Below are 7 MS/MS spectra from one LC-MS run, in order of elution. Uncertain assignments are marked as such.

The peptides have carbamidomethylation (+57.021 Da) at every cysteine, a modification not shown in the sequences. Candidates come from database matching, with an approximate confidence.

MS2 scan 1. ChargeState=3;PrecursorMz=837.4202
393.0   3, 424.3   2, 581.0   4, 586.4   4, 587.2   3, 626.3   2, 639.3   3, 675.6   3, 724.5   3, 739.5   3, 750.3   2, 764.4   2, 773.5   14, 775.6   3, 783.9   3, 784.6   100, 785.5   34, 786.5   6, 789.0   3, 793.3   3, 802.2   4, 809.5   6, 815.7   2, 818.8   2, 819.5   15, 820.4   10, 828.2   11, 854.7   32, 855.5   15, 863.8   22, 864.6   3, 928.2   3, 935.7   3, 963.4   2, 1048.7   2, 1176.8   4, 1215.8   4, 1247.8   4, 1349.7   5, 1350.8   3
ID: GGQVVVVDGGTSHGVAM[Oxidation]SAPTPGASVR isolated at M+1
How sure: 0.55
Ion assignments:
393.0   3 <none>, 424.3   2 <b5-NH3>, 581.0   4 <y12++>, 586.4   4 <y6>, 587.2   3 <none>, 626.3   2 <none>, 639.3   3 <b7>, 675.6   3 <b15++>, 724.5   3 <none>, 739.5   3 <none>, 750.3   2 <none>, 764.4   2 <none>, 773.5   14 <none>, 775.6   3 <none>, 783.9   3 <none>, 784.6   100 <y8 or b17++>, 785.5   34 <none>, 786.5   6 <none>, 789.0   3 <none>, 793.3   3 <none>, 802.2   4 <none>, 809.5   6 <none>, 815.7   2 <none>, 818.8   2 <none>, 819.5   15 <none>, 820.4   10 <none>, 828.2   11 <b18++>, 854.7   32 <b19-H2O++>, 855.5   15 <none>, 863.8   22 <b19++>, 864.6   3 <none>, 928.2   3 <none>, 935.7   3 <none>, 963.4   2 <none>, 1048.7   2 <none>, 1176.8   4 <none>, 1215.8   4 <none>, 1247.8   4 <none>, 1349.7   5 <b15>, 1350.8   3 <b15 M+1>

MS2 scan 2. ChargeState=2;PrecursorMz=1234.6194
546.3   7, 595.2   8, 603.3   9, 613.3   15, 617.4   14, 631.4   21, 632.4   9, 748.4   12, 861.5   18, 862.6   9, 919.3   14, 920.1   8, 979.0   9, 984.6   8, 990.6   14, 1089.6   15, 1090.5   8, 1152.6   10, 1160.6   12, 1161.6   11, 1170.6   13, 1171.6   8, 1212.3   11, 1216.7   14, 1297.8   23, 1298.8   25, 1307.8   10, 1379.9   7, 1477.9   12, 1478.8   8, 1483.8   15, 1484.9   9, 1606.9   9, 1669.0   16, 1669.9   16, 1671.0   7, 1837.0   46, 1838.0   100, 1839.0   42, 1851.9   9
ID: TSTGFHPAGGASVHAVELMAGTVGGR isolated at M+1
How sure: 0.90
Ion assignments:
546.3   7 <y6>, 595.2   8 <none>, 603.3   9 <a6>, 613.3   15 <b6-H2O>, 617.4   14 <y7>, 631.4   21 <b6>, 632.4   9 <b6 M+1>, 748.4   12 <y8>, 861.5   18 <y9>, 862.6   9 <y9 M+1>, 919.3   14 <y20++>, 920.1   8 <none>, 979.0   9 <none>, 984.6   8 <b11>, 990.6   14 <y10>, 1089.6   15 <y11 or y23++>, 1090.5   8 <none>, 1152.6   10 <b13-H2O>, 1160.6   12 <y12>, 1161.6   11 <y12 M+1>, 1170.6   13 <b13>, 1171.6   8 <b13 M+1>, 1212.3   11 <none>, 1216.7   14 <none>, 1297.8   23 <y13>, 1298.8   25 <none>, 1307.8   10 <b14>, 1379.9   7 <y14-NH3>, 1477.9   12 <b16>, 1478.8   8 <b16 M+1>, 1483.8   15 <y15>, 1484.9   9 <y15 M+1>, 1606.9   9 <b17>, 1669.0   16 <y18>, 1669.9   16 <y18 M+1>, 1671.0   7 <none>, 1837.0   46 <y20>, 1838.0   100 <none>, 1839.0   42 <none>, 1851.9   9 <none>

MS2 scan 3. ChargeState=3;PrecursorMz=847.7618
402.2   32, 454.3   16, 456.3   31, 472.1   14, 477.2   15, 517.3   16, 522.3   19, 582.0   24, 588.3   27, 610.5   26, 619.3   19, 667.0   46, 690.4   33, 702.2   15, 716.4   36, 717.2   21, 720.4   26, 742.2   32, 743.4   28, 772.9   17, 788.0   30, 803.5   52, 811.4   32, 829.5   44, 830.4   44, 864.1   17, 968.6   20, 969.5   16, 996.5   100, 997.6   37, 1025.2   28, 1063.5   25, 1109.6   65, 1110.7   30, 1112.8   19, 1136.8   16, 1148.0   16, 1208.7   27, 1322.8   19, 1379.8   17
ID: IRADQSAPEGHGLVLFCTADNLR isolated at M+1
How sure: 0.99
Ion assignments:
402.2   32 <y3>, 454.3   16 <none>, 456.3   31 <b4>, 472.1   14 <none>, 477.2   15 <none>, 517.3   16 <y4>, 522.3   19 <none>, 582.0   24 <b11++>, 588.3   27 <y5>, 610.5   26 <b12++>, 619.3   19 <none>, 667.0   46 <b13++>, 690.4   33 <none>, 702.2   15 <none>, 716.4   36 <b14++>, 717.2   21 <none>, 720.4   26 <none>, 742.2   32 <b7>, 743.4   28 <none>, 772.9   17 <b15++>, 788.0   30 <none>, 803.5   52 <none>, 811.4   32 <none>, 829.5   44 <none>, 830.4   44 <none>, 864.1   17 <none>, 968.6   20 <none>, 969.5   16 <none>, 996.5   100 <y8>, 997.6   37 <y8 M+1>, 1025.2   28 <none>, 1063.5   25 <none>, 1109.6   65 <y9>, 1110.7   30 <y9 M+1>, 1112.8   19 <none>, 1136.8   16 <none>, 1148.0   16 <none>, 1208.7   27 <y10>, 1322.8   19 <none>, 1379.8   17 <none>

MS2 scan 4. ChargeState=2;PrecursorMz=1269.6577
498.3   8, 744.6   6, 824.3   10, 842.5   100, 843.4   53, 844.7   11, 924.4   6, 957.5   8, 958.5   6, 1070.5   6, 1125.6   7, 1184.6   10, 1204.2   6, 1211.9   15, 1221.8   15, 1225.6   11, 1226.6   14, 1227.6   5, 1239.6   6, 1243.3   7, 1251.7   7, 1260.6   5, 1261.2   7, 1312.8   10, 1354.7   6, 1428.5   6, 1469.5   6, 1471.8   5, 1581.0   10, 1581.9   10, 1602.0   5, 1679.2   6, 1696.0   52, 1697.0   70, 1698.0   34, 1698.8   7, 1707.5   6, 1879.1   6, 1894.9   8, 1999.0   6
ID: DASGLAQVVIRDEILDSSGAHDLR isolated at M+1
How sure: 0.90
Ion assignments:
498.3   8 <b6-NH3>, 744.6   6 <none>, 824.3   10 <b9-NH3 or y8-H2O>, 842.5   100 <y8>, 843.4   53 <y8 M+1>, 844.7   11 <none>, 924.4   6 <none>, 957.5   8 <y9>, 958.5   6 <y9 M+1>, 1070.5   6 <y10>, 1125.6   7 <b22++>, 1184.6   10 <none>, 1204.2   6 <none>, 1211.9   15 <y23++>, 1221.8   15 <none>, 1225.6   11 <b12>, 1226.6   14 <none>, 1227.6   5 <none>, 1239.6   6 <none>, 1243.3   7 <none>, 1251.7   7 <none>, 1260.6   5 <none>, 1261.2   7 <none>, 1312.8   10 <y12>, 1354.7   6 <b13>, 1428.5   6 <none>, 1469.5   6 <none>, 1471.8   5 <none>, 1581.0   10 <b15>, 1581.9   10 <b15 M+1>, 1602.0   5 <none>, 1679.2   6 <none>, 1696.0   52 <b16>, 1697.0   70 <y15>, 1698.0   34 <y15 M+1>, 1698.8   7 <none>, 1707.5   6 <none>, 1879.1   6 <none>, 1894.9   8 <y17>, 1999.0   6 <none>

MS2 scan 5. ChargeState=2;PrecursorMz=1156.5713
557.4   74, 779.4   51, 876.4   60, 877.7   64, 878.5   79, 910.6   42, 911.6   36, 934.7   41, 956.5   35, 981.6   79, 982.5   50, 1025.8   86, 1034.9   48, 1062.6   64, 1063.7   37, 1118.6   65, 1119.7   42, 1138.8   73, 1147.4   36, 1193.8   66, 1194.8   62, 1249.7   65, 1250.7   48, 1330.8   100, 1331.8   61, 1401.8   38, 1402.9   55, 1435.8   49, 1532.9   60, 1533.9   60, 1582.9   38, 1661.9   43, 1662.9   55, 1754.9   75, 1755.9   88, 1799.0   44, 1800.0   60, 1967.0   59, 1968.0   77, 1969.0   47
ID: ANTILHEMAHMWFGDLVTPK isolated at M+1
How sure: 0.98
Ion assignments:
557.4   74 <y5>, 779.4   51 <b7>, 876.4   60 <none>, 877.7   64 <none>, 878.5   79 <none>, 910.6   42 <b8>, 911.6   36 <none>, 934.7   41 <b16++>, 956.5   35 <y16++>, 981.6   79 <b9>, 982.5   50 <b9 M+1>, 1025.8   86 <none>, 1034.9   48 <none>, 1062.6   64 <y9>, 1063.7   37 <y9 M+1>, 1118.6   65 <b10>, 1119.7   42 <b10 M+1>, 1138.8   73 <none>, 1147.4   36 <prec-H2O++>, 1193.8   66 <y10>, 1194.8   62 <y10 M+1>, 1249.7   65 <b11>, 1250.7   48 <b11 M+1>, 1330.8   100 <y11>, 1331.8   61 <y11 M+1>, 1401.8   38 <y12>, 1402.9   55 <none>, 1435.8   49 <b12>, 1532.9   60 <y13>, 1533.9   60 <y13 M+1>, 1582.9   38 <b13>, 1661.9   43 <y14>, 1662.9   55 <y14 M+1>, 1754.9   75 <b15>, 1755.9   88 <b15 M+1>, 1799.0   44 <y15>, 1800.0   60 <y15 M+1>, 1967.0   59 <b17>, 1968.0   77 <b17 M+1>, 1969.0   47 <none>

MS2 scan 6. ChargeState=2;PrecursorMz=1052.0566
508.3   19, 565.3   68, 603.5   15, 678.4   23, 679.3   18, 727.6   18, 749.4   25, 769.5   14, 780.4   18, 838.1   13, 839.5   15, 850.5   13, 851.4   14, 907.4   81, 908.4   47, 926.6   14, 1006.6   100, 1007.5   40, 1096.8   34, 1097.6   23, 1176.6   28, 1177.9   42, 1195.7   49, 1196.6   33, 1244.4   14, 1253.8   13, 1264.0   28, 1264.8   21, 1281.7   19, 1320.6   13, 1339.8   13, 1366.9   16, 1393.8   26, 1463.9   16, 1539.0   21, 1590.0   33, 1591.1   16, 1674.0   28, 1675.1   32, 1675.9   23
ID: VIDTPLAESGIVGTAIGMAMR isolated at M+1
How sure: 0.99
Ion assignments:
508.3   19 <y4 or b5-H2O>, 565.3   68 <y5>, 603.5   15 <none>, 678.4   23 <y6>, 679.3   18 <none>, 727.6   18 <none>, 749.4   25 <y7>, 769.5   14 <none>, 780.4   18 <none>, 838.1   13 <none>, 839.5   15 <b8>, 850.5   13 <y8>, 851.4   14 <none>, 907.4   81 <y9>, 908.4   47 <y9 M+1>, 926.6   14 <b9>, 1006.6   100 <y10>, 1007.5   40 <y10 M+1>, 1096.8   34 <b11>, 1097.6   23 <b11 M+1>, 1176.6   28 <y12>, 1177.9   42 <none>, 1195.7   49 <b12>, 1196.6   33 <b12 M+1>, 1244.4   14 <none>, 1253.8   13 <none>, 1264.0   28 <none>, 1264.8   21 <none>, 1281.7   19 <none>, 1320.6   13 <none>, 1339.8   13 <none>, 1366.9   16 <none>, 1393.8   26 <none>, 1463.9   16 <y15>, 1539.0   21 <none>, 1590.0   33 <none>, 1591.1   16 <none>, 1674.0   28 <y17>, 1675.1   32 <y17 M+1>, 1675.9   23 <none>

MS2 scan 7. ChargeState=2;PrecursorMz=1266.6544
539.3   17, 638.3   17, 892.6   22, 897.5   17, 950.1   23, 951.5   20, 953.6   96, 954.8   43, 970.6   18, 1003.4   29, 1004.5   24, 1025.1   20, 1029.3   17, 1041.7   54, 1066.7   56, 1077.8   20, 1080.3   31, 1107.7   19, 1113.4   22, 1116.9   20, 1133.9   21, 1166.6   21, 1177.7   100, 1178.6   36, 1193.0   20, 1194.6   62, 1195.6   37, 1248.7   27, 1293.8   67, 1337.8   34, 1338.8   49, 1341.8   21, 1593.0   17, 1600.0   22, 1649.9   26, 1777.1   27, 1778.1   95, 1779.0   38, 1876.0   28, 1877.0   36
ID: EAAN[Deamidated]GLVVGAGN[Deamidated]ALVQIGSETDFVAK
How sure: 0.75
Alternative assignments: EAAN[Deamidated]GLVVGAGNALVQ[Deamidated]IGSETDFVAK (confidence 0.10)
Ion assignments (best match):
539.3   17 <b6-H2O>, 638.3   17 <b7-H2O>, 892.6   22 <none>, 897.5   17 <none>, 950.1   23 <none>, 951.5   20 <none>, 953.6   96 <y9>, 954.8   43 <none>, 970.6   18 <none>, 1003.4   29 <none>, 1004.5   24 <none>, 1025.1   20 <none>, 1029.3   17 <none>, 1041.7   54 <none>, 1066.7   56 <y10>, 1077.8   20 <none>, 1080.3   31 <none>, 1107.7   19 <none>, 1113.4   22 <none>, 1116.9   20 <none>, 1133.9   21 <none>, 1166.6   21 <y24++>, 1177.7   100 <y11-NH3>, 1178.6   36 <y11-NH3 M+1>, 1193.0   20 <none>, 1194.6   62 <y11>, 1195.6   37 <y11 M+1>, 1248.7   27 <none>, 1293.8   67 <y12>, 1337.8   34 <none>, 1338.8   49 <b15>, 1341.8   21 <none>, 1593.0   17 <y15>, 1600.0   22 <none>, 1649.9   26 <y16>, 1777.1   27 <none>, 1778.1   95 <y18>, 1779.0   38 <y18 M+1>, 1876.0   28 <none>, 1877.0   36 <y19>

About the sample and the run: Derived from Cutibacterium granulosum DSM 20700. Proteins were cut into peptides with trypsin. Peptides were fragmented with CID and the spectra were recorded on Orbitrap Fusion Lumos. MS2 resolution: low (0.5 m/z tolerance).